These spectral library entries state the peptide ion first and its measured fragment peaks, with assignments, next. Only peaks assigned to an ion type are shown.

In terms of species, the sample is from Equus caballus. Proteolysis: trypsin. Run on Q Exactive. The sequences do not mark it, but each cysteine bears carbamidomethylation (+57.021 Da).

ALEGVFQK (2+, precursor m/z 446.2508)
#1 101.071|5 "imm(Q)"
#2 102.055|7 "imm(E)"
#3 120.081|51 "imm(F)"
#4 129.102|28 "y1-H2O"
#5 130.086|8 "y1-NH3"
#6 147.112|10 "y1"
#7 157.133|100 "a2"
#8 185.128|20 "b2"
#9 187.071|11 "internal EG"
#10 257.160|13 "y2-H2O"
#11 258.144|25 "y2-NH3"
#12 275.171|10 "y2"
#13 276.134|20 "internal FQ"
#14 286.139|16 "internal EGV"
#15 304.165|4 "internal GVF"
#16 405.213|4 "y3-NH3"
#17 422.239|18 "y3"
#18 578.328|12 "y5"
#19 689.360|5 "y6-H2O"
#20 707.371|15 "y6"
Posterior probability: 0.99

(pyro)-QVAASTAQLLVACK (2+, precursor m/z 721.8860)
#1 101.071|14 "imm(Q)"
#2 115.086|11 "internal AA-CO"
#3 129.102|41 "y1-H2O"
#4 130.086|17 "y1-NH3"
#5 133.043|11 "imm(C(cam))"
#6 143.081|5 "internal AA"
#7 147.112|31 "y1"
#8 159.076|9 "internal AS"
#9 171.075|12 "internal ST-H2O"
#10 183.112|17 "a2"
#11 189.086|11 "internal ST"
#12 200.102|15 "internal AQ"
#13 213.159|10 "internal LV"
#14 232.074|13 "internal AC"
#15 254.148|18 "a3"
#16 282.144|100 "b3"
#17 290.116|9 "y2-NH3"
#18 301.149|10 "internal TAQ"
#19 307.142|52 "y2"
#20 313.186|9 "internal AQL"
#21 325.186|15 "a4"
#22 353.181|42 "b4"
#23 355.232|8 "internal QLL"
#24 378.179|60 "y3"
#25 422.202|10 "b5-H2O"
#26 440.213|12 "b5"
#27 477.248|33 "y4"
#28 523.249|10 "b6-H2O"
#29 590.332|32 "y5"
#30 703.414|14 "y6"
#31 902.507|9 "y8"
#32 1090.586|11 "y10"
Posterior probability: 0.99